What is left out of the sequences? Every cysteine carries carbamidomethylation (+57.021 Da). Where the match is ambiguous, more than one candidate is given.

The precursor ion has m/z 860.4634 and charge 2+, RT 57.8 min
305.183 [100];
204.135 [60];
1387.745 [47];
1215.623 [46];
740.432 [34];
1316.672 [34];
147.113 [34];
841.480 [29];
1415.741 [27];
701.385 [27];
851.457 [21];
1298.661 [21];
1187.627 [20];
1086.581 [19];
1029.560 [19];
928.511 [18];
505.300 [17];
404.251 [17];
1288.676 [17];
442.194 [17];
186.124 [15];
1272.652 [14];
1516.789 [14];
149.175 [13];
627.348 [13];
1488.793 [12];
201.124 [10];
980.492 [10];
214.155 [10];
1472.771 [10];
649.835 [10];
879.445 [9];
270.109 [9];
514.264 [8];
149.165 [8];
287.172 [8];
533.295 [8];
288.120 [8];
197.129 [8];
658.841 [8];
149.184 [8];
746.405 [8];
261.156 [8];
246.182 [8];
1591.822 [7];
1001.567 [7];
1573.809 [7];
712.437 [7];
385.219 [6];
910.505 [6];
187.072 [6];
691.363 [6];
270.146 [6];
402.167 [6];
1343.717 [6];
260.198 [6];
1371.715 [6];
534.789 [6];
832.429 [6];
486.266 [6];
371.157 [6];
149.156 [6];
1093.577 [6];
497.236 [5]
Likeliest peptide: VERELLTSTGETVTGK - 0.99
Elemental formula: C72H126N20O28
Theoretical neutral mass: 1718.9050 Da
Precursor mass error: +4.2 ppm
Intensity explained: 80%
Cleavages seen: 14 of 15
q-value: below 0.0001
From protein: Autotransporter beta-domain protein (HMPREF0397_2106, D5RFX1)
Taxon: Fusobacterium nucleatum
Order not shown by the fragments: V1-E2
Fragment ions:
147.113	y1
186.124	y2-H2O
187.072	GE internal
201.124	a2
204.135	y2
270.109	TGE-H2O internal
287.172	y3-H2O
288.120	TGE internal
305.183	y3
385.219	b3
404.251	y4
486.266	a4
497.236	b4-NH3
505.300	y5
514.264	b4
534.789	b10-H2O^2+
627.348	b5
649.835	b12-H2O^2+
658.841	b12^2+
691.363	y7
712.437	a6
740.432	b6
746.405	y14^2+
841.480	b7
851.457	parent-H2O^2+
879.445	y9
910.505	b8-H2O
928.511	b8
980.492	y10
1001.567	a9
1029.560	b9
1086.581	b10
1093.577	y11
1187.627	a11
1215.623	b11
1288.676	a12
1298.661	b12-H2O
1316.672	b12
1387.745	a13
1415.741	b13
1488.793	a14
1516.789	b14
1573.809	b15

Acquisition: The sample was taken from Fusobacterium nucleatum subsp. nucleatum ATCC 23726. Experimental condition: strain: ATCC 23726; material: cells; genome: NZ_CP028109.1. Proteolysis: trypsin. Note that the data were acquired on Orbitrap Fusion with HCD fragmentation.